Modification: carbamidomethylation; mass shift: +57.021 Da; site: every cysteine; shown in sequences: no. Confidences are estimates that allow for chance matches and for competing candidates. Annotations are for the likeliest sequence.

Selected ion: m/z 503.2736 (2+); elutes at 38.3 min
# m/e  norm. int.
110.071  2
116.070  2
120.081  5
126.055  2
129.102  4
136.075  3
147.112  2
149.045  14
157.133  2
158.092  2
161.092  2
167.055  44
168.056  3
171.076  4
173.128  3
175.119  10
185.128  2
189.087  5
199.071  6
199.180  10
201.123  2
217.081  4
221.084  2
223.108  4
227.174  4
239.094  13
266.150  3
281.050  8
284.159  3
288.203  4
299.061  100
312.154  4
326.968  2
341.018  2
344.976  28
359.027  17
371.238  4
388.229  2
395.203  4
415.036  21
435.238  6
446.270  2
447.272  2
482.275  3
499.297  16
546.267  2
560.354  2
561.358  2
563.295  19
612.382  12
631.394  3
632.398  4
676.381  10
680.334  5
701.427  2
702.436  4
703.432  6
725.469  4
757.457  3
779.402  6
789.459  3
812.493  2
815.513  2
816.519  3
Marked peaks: y1 = 175.119, y2 = 288.203, y3 = 435.238, y4 = 563.295, y5 = 676.381, y6 = 789.459, b2 = 217.081, y1-NH3 = 158.092, y3-CH4SO = 371.238, y4-CH4SO = 499.297, y4-NH3 = 546.267, y5-CH4SO = 612.382, y6-CH4SO = 725.469, y7-CH4SO = 812.493, b2-H2O = 199.071, b3-H2O = 312.154, a2 = 189.087
Proposed peptides: {"ESLLQM(ox)LR": 0.99}
Mods: oxidation on M6
Calculated mass: 1004.5325 Da
Mass error: +0.2 ppm
Intensity explained: 23%
Bonds covered: 6 of 7
Observed mass: 1004.533 Da
Order taken from the database: E1-S2

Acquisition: The protease here was trypsin. Measured on Q Exactive (HCD).